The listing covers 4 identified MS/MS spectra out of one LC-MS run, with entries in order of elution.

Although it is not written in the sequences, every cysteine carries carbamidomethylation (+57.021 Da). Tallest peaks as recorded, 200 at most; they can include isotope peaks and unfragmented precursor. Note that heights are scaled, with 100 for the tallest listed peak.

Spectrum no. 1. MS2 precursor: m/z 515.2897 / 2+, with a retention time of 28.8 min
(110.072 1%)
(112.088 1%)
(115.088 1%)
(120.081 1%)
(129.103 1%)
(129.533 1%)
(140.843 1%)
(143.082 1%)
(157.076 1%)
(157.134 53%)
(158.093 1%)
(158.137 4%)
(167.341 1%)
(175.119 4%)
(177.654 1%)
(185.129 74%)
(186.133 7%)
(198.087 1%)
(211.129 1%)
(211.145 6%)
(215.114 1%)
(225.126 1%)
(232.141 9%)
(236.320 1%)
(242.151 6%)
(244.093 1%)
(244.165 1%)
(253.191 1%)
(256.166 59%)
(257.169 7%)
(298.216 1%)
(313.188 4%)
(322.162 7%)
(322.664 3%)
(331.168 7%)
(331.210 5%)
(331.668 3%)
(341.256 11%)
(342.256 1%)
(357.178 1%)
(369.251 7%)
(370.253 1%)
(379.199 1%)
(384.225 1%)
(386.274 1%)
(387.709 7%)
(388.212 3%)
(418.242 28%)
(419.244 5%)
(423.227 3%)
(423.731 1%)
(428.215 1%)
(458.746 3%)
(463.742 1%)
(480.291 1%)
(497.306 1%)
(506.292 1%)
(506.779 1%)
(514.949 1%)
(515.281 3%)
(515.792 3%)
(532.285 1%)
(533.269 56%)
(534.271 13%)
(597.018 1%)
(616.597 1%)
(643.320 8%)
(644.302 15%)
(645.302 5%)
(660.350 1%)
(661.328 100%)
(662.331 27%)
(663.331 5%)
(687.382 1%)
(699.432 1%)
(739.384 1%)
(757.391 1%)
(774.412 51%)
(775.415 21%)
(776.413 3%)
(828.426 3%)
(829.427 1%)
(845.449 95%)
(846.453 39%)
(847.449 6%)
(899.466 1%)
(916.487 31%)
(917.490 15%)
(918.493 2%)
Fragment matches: 175.12: y1, 232.14: y2, 331.21: y3, 418.24: y4, 533.27: y5, 661.33: y6, 331.17: y6^2, 774.41: y7, 387.71: y7^2, 845.45: y8, 423.23: y8^2, 916.49: y9, 458.75: y9^2, 185.13: b2, 256.17: b3, 369.25: b4, 497.31: b5, 158.09: y1-NH3, 215.11: y2-NH3, 643.32: y6-H2O, 644.30: y6-NH3, 322.16: y6-H2O^2, 757.39: y7-NH3, 379.20: y7-NH3^2, 828.43: y8-NH3, 899.47: y9-NH3, 157.13: a2, 341.26: a4, 506.78: p-NH3^2, 115.09: int(AA-CO), 143.08: int(AA), 242.15: int(LQ), 244.09: int(QN[Deamidated]), 313.19: int(ALQ), 357.18: int(LQN[Deamidated]), 384.23: int(AALQ), 428.22: int(ALQN[Deamidated]), 112.09: R-NH3 immonium, 158.14: a2 iso1, 186.13: b2 iso1, 257.17: b3 iso1, 322.66: y6-H2O^2 iso1, 331.67: y6^2 iso1, 342.26: a4 iso1, 370.25: b4 iso1, 388.21: y7^2 iso1, 419.24: y4 iso1, 423.73: y8^2 iso1, 534.27: y5 iso1, 645.30: y6-NH3 iso1, 662.33: y6 iso1, 663.33: y6 iso2, 775.42: y7 iso1, 776.41: y7 iso2, 829.43: y8-NH3 iso1, 846.45: y8 iso1, 847.45: y8 iso2, 917.49: y9 iso1, 918.49: y9 iso2
Matches: {"LAALQN[Deamidated]SVGR": "99%"}
Species: Homo sapiens | Order taken from the database: none

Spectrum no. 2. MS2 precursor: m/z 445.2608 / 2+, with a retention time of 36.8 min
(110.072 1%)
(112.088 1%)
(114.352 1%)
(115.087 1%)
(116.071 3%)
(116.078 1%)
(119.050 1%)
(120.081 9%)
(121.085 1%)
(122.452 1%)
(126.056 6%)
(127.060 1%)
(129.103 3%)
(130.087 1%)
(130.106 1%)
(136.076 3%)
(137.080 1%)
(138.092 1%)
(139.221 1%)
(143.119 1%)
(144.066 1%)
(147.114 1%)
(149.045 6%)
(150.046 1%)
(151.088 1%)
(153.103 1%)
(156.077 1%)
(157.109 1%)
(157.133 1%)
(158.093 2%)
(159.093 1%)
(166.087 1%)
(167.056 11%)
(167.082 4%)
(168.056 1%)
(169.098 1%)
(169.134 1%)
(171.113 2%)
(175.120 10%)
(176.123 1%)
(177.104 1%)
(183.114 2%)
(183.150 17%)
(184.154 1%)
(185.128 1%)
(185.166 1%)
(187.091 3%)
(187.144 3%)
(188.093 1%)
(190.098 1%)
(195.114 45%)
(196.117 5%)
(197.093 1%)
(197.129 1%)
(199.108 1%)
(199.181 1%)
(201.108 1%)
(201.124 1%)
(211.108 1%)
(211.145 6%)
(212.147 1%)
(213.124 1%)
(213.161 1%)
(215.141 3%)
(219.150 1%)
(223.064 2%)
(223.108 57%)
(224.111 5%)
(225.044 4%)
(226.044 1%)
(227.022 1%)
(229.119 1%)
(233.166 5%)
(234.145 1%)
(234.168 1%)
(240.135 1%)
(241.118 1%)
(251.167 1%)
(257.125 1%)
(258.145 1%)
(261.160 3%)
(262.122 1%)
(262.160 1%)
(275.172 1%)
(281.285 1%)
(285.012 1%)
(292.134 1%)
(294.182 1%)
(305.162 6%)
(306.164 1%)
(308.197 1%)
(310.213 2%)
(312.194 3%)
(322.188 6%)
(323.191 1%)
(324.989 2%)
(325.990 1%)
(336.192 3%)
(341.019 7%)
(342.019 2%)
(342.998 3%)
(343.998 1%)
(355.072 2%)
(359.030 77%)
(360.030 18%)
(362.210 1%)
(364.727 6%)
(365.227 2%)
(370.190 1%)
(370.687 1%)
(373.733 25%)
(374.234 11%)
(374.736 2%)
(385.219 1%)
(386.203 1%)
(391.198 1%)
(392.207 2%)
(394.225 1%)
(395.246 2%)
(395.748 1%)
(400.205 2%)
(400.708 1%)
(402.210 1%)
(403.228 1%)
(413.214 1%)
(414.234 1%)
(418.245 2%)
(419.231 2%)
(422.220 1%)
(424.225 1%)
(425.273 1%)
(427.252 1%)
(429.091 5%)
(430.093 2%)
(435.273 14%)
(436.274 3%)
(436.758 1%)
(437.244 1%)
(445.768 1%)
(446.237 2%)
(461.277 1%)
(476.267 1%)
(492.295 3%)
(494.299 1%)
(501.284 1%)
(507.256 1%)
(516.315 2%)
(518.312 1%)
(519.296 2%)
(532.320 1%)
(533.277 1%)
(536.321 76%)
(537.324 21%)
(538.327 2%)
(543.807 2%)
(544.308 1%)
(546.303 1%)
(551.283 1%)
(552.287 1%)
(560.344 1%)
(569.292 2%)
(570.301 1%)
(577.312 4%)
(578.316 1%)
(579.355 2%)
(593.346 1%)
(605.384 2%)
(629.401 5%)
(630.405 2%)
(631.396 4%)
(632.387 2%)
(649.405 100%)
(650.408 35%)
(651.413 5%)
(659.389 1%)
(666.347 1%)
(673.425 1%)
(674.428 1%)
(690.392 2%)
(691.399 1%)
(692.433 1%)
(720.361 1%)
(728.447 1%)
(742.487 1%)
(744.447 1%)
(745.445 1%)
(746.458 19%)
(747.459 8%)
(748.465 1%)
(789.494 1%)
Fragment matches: 175.12: y1, 322.19: y2, 435.27: y3, 536.32: y4, 649.41: y5, 746.46: y6, 373.73: y6^2, 144.07: b1, 241.12: b2, 157.11: y1-H2O, 158.09: y1-NH3, 305.16: y2-NH3, 418.25: y3-NH3, 518.31: y4-H2O, 519.30: y4-NH3, 631.40: y5-H2O, 728.45: y6-H2O, 364.73: y6-H2O^2, 223.11: b2-H2O, 336.19: b3-H2O, 437.24: b4-H2O, 116.07: a1, 213.12: a2, 183.15: int(PI-CO), 187.14: int(IT-CO), 197.13: int(IT-H2O), 211.15: int(PI), 215.14: int(IT), 233.17: int(LF-CO), 261.16: int(LF), 294.18: int(PIT-H2O), 312.19: int(PIT), 362.21: int(TLF), 112.09: R-NH3 immonium, 120.08: F immonium, 121.09: F immonium iso1, 176.12: y1 iso1, 184.15: int(PI-CO) iso1, 212.15: int(PI) iso1, 224.11: b2-H2O iso1, 234.17: int(LF-CO) iso1, 306.16: y2-NH3 iso1, 323.19: y2 iso1, 365.23: y6-H2O^2 iso1, 374.23: y6^2 iso1, 374.74: y6^2 iso2, 436.27: y3 iso1, 537.32: y4 iso1, 538.33: y4 iso2, 650.41: y5 iso1, 651.41: y5 iso2, 747.46: y6 iso1, 748.47: y6 iso2
Matches: {"[Acetyl]-TPITLFR": "99%"}
Species: Homo sapiens | Order taken from the database: none

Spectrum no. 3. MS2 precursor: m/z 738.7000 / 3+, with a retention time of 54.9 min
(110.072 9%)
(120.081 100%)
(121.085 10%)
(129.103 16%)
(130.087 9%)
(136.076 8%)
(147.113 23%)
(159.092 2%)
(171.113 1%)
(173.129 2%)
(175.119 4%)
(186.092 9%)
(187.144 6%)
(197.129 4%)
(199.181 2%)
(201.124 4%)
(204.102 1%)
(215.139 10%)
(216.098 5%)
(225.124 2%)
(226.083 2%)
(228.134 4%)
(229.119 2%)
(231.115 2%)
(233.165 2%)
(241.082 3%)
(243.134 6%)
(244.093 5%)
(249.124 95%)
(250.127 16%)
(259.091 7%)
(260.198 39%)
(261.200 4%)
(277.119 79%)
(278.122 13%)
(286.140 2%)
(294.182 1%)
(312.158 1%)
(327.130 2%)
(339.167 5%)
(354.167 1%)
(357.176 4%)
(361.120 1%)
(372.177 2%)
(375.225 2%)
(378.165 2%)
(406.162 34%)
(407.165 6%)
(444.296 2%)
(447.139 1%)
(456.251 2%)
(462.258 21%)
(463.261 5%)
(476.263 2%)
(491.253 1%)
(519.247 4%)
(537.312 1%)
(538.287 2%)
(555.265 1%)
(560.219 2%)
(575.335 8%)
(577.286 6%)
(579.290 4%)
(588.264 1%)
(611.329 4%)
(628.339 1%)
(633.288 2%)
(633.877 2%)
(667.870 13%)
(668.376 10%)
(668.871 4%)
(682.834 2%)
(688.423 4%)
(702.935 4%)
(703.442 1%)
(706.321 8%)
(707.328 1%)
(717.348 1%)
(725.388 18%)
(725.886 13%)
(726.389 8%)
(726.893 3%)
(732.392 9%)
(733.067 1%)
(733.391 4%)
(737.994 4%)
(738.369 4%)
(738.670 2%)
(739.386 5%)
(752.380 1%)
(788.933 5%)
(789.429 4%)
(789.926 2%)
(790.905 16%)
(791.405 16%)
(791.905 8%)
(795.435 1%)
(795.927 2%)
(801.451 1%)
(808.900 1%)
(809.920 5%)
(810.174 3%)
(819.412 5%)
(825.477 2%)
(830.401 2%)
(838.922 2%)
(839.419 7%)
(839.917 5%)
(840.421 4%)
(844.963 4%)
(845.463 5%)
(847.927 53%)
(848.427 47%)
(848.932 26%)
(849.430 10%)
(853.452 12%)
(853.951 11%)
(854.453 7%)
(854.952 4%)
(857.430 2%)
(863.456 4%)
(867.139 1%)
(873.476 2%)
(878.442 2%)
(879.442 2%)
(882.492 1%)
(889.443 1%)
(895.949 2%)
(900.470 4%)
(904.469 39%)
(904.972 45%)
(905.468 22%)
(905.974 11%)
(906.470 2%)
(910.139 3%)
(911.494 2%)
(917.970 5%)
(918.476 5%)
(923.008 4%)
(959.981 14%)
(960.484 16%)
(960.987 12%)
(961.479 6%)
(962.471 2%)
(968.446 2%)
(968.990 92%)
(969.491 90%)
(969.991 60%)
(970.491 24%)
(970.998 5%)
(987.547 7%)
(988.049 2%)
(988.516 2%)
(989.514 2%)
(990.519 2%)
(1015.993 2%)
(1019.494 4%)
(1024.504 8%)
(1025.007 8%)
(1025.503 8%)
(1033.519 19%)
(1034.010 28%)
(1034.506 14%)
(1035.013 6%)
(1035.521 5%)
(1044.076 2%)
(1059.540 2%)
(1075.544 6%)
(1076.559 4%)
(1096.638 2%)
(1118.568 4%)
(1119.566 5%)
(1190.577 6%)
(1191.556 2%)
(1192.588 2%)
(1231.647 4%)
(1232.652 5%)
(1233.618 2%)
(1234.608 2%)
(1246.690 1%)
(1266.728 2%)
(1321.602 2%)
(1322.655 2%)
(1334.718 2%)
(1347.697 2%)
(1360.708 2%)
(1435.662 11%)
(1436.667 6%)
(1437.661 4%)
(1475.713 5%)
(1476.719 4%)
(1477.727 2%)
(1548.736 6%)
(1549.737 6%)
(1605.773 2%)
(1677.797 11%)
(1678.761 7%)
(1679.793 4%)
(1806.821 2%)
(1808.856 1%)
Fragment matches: 147.11: y1, 611.33: y10^2, 667.87: y11^2, 725.39: y12^2, 790.91: y13^2, 847.93: y14^2, 904.47: y15^2, 968.99: y16^2, 1033.52: y17^2, 277.12: b2, 406.16: b3, 519.25: b4, 633.29: b5, 1034.01: b17^2, 129.10: y1-H2O, 130.09: y1-NH3, 838.92: y14-H2O^2, 839.42: y14-NH3^2, 895.95: y15-NH3^2, 959.98: y16-H2O^2, 1024.50: y17-H2O^2, 249.12: a2, 378.17: a3, 738.37: p^3, 197.13: int(PV), 201.12: int(DL-CO), 215.14: int(EL-CO), 225.12: int(EL-H2O), 228.13: int(LN), 229.12: int(DL), 241.08: int(EE-H2O), 243.13: int(EL), 259.09: int(EE), 339.17: int(ELN-H2O), 354.17: int(EEL-H2O), 357.18: int(ELN), 372.18: int(EEL), 120.08: F immonium, 121.09: F immonium iso1, 250.13: a2 iso1, 278.12: b2 iso1, 407.17: b3 iso1, 668.38: y11^2 iso1, 668.87: y11^2 iso2, 725.89: y12^2 iso1, 726.39: y12^2 iso2, 726.89: y12^2 iso3, 791.41: y13^2 iso1, 791.91: y13^2 iso2, 839.92: y14-NH3^2 iso1, 840.42: y14-NH3^2 iso2, 848.43: y14^2 iso1, 848.93: y14^2 iso2, 849.43: y14^2 iso3, 904.97: y15^2 iso1, 905.47: y15^2 iso2, 905.97: y15^2 iso3, 960.48: y16-H2O^2 iso1, 960.99: y16-H2O^2 iso2, 969.49: y16^2 iso1, 969.99: y16^2 iso2, 970.49: y16^2 iso3, 1025.01: y17-H2O^2 iso1, 1025.50: y17-H2O^2 iso2, 1034.51: b17^2 iso1, 1035.01: b17^2 iso2, 1035.52: b17^2 iso3
Matches: {"FEELNMDLFRSTMKPVQK selected as M+1": "90%"}
Species: Homo sapiens | Order taken from the database: F9-Q17

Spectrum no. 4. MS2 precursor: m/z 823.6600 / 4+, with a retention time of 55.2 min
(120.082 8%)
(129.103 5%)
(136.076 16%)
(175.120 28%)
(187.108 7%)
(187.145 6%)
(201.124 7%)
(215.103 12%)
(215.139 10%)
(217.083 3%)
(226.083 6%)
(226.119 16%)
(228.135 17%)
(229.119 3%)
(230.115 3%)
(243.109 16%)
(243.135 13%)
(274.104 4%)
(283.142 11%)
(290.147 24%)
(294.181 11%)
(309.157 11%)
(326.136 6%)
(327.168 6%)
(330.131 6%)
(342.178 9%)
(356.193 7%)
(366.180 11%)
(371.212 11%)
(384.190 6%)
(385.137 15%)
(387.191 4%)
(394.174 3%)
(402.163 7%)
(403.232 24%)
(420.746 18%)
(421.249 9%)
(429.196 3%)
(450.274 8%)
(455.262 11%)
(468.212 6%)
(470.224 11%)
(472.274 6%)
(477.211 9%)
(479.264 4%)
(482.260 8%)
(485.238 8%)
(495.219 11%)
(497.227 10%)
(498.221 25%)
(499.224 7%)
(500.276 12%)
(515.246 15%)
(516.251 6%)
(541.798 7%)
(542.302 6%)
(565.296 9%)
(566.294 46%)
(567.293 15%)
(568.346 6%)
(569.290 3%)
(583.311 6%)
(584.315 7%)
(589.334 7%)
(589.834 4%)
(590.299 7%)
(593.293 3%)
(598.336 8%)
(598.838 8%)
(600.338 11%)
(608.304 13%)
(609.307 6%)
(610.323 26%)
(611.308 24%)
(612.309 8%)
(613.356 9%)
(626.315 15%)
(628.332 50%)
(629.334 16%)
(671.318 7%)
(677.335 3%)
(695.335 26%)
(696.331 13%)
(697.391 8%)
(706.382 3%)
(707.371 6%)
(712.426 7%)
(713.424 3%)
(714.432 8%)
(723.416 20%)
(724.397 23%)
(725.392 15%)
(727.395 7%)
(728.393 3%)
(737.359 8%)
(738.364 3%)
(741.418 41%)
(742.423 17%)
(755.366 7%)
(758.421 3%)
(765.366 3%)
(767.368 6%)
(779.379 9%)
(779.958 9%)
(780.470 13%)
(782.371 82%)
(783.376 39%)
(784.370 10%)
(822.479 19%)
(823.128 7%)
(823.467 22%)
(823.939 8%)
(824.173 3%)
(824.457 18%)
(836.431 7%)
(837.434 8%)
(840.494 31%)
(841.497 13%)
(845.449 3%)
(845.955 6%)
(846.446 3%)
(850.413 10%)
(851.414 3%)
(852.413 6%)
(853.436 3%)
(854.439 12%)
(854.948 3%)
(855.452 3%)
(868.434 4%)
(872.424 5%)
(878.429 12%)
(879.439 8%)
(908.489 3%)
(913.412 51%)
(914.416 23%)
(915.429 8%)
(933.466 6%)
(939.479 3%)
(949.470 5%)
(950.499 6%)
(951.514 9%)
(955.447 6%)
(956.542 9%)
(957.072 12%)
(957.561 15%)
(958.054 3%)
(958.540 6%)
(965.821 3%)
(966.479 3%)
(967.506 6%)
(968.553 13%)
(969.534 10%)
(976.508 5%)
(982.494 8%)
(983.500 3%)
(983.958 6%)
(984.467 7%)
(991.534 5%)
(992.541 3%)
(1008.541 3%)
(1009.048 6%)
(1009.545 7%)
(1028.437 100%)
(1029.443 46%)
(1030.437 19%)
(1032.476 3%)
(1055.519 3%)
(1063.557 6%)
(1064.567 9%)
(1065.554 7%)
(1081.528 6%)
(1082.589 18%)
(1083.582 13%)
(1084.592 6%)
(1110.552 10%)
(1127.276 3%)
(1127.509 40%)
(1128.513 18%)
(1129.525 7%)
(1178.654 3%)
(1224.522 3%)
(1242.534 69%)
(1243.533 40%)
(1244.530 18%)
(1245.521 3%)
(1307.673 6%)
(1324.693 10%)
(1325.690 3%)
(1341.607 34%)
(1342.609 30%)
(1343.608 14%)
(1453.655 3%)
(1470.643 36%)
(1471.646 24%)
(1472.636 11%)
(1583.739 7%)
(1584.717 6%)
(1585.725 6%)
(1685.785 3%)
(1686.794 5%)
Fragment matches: 175.12: y1, 290.15: y2, 403.23: y3, 566.29: y4, 695.34: y5, 782.37: y6, 913.41: y7, 1028.44: y8, 1127.51: y9, 1242.53: y10, 1341.61: y11, 1470.64: y12, 1583.74: y13, 955.45: y16^2, 983.96: y17^2, 230.12: b2, 402.16: b4, 515.25: b5, 628.33: b6, 741.42: b7, 840.49: b8, 968.55: b9, 1082.59: b10, 1224.52: y10-H2O, 385.14: b4-NH3, 498.22: b5-NH3, 610.32: b6-H2O, 611.31: b6-NH3, 724.40: b7-NH3, 951.51: b9-NH3, 1065.55: b10-NH3, 1178.65: b11-NH3, 600.34: a6, 713.42: a7, 187.11: int(VD-CO), 187.15: int(TL-CO), 201.12: int(DL-CO), 215.10: int(VD), 215.14: int(TL), 217.08: int(SE), 226.12: int(PQ), 228.14: int(VQ), 229.12: int(DL), 243.11: int(QN), 243.14: int(LE), 274.10: int(TGD), 283.14: int(GPQ), 309.16: int(PQT-H2O), 327.17: int(PQT), 330.13: int(DVD), 342.18: int(VQN), 356.19: int(QNL), 384.19: int(GPQT), 387.19: int(TGDL), 455.26: int(LVQN), 485.24: int(QNLE), 136.08: Y immonium, 499.22: b5-NH3 iso1, 516.25: b5 iso1, 567.29: y4 iso1, 612.31: b6-NH3 iso1, 629.33: b6 iso1, 714.43: a7 iso1, 742.42: b7 iso1, 783.38: y6 iso1, 841.50: b8 iso1, 914.42: y7 iso1, 984.47: y17^2 iso1, 1029.44: y8 iso1, 1128.51: y9 iso1, 1129.53: y9 iso2, 1243.53: y10 iso1, 1244.53: y10 iso2, 1342.61: y11 iso1, 1343.61: y11 iso2, 1471.65: y12 iso1
Matches: {"QTGDLILVQNLEGPQTLEVDVDMSEYLDR selected as M+1": "90%"}
Species: Homo sapiens | Order taken from the database: Q1-T2, G3-D4, L11-E12, P14-T16

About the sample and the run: Organism of origin: Homo sapiens. Digestion: trypsin. Tandem mass spectra were obtained by HCD.